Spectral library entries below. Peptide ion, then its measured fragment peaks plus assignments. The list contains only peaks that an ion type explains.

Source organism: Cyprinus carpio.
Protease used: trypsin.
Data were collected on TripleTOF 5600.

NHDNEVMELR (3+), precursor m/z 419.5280
(102.054 8%) E immonium
(104.050 6%) M immonium
(110.071 14%) H immonium
(158.090 5%) y1-NH3
(175.117 22%) y1
(235.086 9%) b2-NH3
(252.109 13%) b2
(271.178 12%) y2-NH3
(288.205 51%) y2
(367.139 12%) b3
(417.243 24%) y3
(464.148 13%) b4-NH3
(481.181 16%) b4
(548.286 100%) y4
(593.191 14%) b5-NH3
(610.222 79%) b5
(647.347 6%) y5
Probability correct: 0.99

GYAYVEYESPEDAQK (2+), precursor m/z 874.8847
(221.091 31%) b2
(292.128 41%) b3
(461.241 15%) y4
(687.328 100%) y6
(774.375 59%) y7
(885.382 30%) y8-H2O
(903.397 62%) y8
(1048.448 15%) y9-H2O
(1066.487 54%) y9
(1294.585 61%) y11
(1457.642 22%) y12
(1528.691 15%) y13
Probability correct: 0.95